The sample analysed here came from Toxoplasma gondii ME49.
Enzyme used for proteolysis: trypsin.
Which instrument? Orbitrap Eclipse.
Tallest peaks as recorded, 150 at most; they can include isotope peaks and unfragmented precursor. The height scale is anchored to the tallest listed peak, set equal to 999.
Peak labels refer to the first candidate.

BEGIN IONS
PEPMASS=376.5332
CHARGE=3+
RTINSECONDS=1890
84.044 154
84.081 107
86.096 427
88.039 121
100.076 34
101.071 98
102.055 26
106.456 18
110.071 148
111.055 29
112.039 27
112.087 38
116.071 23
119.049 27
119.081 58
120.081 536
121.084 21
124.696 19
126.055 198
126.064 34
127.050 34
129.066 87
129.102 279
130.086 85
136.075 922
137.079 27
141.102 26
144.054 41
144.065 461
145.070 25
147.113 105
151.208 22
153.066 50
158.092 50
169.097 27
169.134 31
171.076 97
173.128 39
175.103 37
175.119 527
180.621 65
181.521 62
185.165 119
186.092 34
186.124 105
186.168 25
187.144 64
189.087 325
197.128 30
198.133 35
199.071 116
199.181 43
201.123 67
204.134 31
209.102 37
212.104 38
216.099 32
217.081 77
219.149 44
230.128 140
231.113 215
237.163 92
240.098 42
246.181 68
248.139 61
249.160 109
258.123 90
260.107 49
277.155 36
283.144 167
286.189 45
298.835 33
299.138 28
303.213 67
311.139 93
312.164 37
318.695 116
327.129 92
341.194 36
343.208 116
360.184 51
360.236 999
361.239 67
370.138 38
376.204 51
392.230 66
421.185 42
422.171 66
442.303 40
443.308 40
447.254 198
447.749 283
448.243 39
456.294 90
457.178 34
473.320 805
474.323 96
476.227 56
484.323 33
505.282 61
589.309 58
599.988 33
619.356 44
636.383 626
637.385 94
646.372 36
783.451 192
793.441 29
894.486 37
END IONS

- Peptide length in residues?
  The peptide is 9 residues long.

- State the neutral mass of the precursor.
  The value is 1126.578 Da, the product of (m/z − 1.00728) and 3.

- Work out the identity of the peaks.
  y1+ +R at 175.119 | y2+ +K at 303.213 | y3+ +G at 360.236 | y3++ at 180.621 | y4+ +L at 473.320 | y4++ at 237.163 | y5+ +Y at 636.383 | y5++ at 318.695 | y6+ +F at 783.451 | y6++ at 392.230 | b2+ +DT at 217.081 | y1-NH3+ at 158.092 | y2-NH3+ at 286.189 | y3-NH3+ at 343.208 | y4-NH3+ at 456.294 | y5-NH3+ at 619.356 | y7-NH3+ at 894.486 | y7-NH3++ at 447.749 | b2-H2O+ at 199.071 | b3-H2O+ at 327.129 | a1+ at 88.039 | a2+ at 189.087 | int GK at 186.124 | int YL-CO at 249.160 | int YL at 277.155 | int FY-CO at 283.144 | int FY at 311.139 | imm Q-NH3 at 84.044 | imm K-NH3 at 84.081 | imm L/I at 86.096 | imm Q at 101.071 | imm R-NH3 at 112.087 | imm F at 120.081 | imm Y at 136.075 | imm F isotope at 121.084 | imm Y isotope at 137.079 | y3+ isotope at 361.239 | y4+ isotope at 474.323 | y5+ isotope at 637.385

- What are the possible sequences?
  DTQFYLGKR
Estimated confidence: high, 99%

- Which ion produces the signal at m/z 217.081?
  m/z 217.081: b2+, the first 2 residues (DT), charge 1+.

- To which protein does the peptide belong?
  Ribosomal protein RPL35A (RPL35A, A0A125YPQ7), residues 45 to 53.

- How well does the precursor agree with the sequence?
  m/z (calc) = 376.5330; error = +0.6 ppm.